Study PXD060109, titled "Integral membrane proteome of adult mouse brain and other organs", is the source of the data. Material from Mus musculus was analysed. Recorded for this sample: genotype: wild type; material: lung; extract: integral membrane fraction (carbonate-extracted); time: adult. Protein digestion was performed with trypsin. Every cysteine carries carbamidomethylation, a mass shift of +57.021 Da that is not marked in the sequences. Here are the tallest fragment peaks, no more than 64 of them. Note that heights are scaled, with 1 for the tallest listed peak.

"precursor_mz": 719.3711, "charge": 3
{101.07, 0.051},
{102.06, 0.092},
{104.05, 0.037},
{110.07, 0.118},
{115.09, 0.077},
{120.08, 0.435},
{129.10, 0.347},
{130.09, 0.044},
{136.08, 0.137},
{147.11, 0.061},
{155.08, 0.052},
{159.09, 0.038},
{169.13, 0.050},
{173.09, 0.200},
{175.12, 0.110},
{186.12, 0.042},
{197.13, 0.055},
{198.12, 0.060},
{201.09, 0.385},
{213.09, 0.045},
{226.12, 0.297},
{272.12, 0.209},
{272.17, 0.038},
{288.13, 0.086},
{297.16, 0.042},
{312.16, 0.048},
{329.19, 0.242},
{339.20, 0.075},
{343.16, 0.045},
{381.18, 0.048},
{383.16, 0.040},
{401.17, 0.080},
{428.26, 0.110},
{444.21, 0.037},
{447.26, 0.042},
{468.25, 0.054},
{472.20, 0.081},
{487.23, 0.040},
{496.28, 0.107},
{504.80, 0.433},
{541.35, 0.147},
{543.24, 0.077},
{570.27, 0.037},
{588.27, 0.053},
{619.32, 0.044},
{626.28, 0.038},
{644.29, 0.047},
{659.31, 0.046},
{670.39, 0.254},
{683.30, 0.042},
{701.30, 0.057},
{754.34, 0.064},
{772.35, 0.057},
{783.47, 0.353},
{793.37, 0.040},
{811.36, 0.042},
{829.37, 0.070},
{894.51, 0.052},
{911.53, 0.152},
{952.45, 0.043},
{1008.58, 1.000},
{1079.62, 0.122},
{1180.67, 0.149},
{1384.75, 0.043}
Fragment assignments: {"175.12": "y1", "272.17": "y2", "329.19": "y3", "428.26": "y4", "541.35": "y5", "670.39": "y6", "783.47": "y7", "911.53": "y8", "1008.58": "y9", "504.80": "y9(2+)", "1079.62": "y10", "1180.67": "y11", "1384.75": "y13", "201.09": "b2", "272.12": "b3", "401.17": "b4", "472.20": "b5", "543.24": "b6", "644.29": "b7", "701.30": "b8", "772.35": "b9", "829.37": "b10", "312.16": "y3-17", "894.51": "y8-17", "447.26": "y8-18(2+)", "496.28": "y9-17(2+)", "383.16": "b4-18", "626.28": "b7-18", "683.30": "b8-18", "754.34": "b9-18", "811.36": "b10-18", "173.09": "a2", "444.21": "a5", "155.08": "internal GP", "198.12": "internal PQ-28", "226.12": "internal PQ", "297.16": "internal APQ", "339.20": "internal PQI", "343.16": "internal AEAA", "101.07": "imm(Q)", "102.06": "imm(E)", "120.08": "imm(F)"}
Suggested sequence: AEAEAATGAGFTAPQIELVGPR - 50%; else AEAEAATGAGFTAPQLELVGPR - 50%
Precursor neutral mass: 2155.091 Da